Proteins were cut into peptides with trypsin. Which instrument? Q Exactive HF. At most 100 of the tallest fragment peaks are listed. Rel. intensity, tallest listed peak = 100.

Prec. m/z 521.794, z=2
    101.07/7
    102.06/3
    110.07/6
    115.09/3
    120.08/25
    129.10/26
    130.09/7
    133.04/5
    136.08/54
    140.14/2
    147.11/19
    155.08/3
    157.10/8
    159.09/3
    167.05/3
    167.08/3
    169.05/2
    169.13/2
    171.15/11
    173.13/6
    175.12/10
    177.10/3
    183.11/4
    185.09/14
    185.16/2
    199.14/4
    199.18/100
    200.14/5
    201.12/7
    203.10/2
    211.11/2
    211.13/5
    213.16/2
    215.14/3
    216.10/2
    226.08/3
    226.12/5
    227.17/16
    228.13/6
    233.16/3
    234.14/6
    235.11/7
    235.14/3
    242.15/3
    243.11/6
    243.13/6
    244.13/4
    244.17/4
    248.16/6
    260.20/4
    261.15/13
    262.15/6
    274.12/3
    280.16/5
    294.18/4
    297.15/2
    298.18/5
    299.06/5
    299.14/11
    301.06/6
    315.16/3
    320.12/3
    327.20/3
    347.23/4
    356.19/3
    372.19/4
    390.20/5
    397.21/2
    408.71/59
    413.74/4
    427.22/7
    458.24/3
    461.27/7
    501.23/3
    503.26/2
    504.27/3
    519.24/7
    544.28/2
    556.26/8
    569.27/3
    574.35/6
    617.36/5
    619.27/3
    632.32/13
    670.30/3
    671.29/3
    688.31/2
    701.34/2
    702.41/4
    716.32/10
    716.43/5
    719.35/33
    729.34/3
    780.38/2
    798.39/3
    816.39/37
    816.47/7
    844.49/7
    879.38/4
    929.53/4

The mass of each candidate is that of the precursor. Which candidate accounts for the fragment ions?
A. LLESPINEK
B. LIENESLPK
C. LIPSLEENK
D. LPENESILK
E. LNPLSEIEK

Pick C, LIPSLEENK. The counts of b and y ions that match are 4 for A, 4 for B, 8 for C, 3 for D and 2 for E.

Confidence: 0.99
Fragment matches: E immonium = 102.06, y1-H2O = 129.10, y1-NH3 = 130.09, y1 = 147.11, a2 = 199.18, b2 = 227.17, y2-NH3 = 244.13, y2 = 261.15, int. IPS-H2O = 280.16, int. IPS = 298.18, y3-H2O = 372.19, y3 = 390.20, y7++ = 408.71, int. PSLE = 427.22, y4-H2O = 501.23, y4 = 519.24, int. PSLEE = 556.26, y5 = 632.32, int. PSLEEN = 670.30, y6-H2O = 701.34, y6 = 719.35, y7-H2O = 798.39
Looks chimeric with: LINQINSLK/2 at m/z 521.82, with y2 = 260.20, y3 = 347.23, y4 = 461.27, y5 = 574.35, y6 = 702.41, y8 = 929.53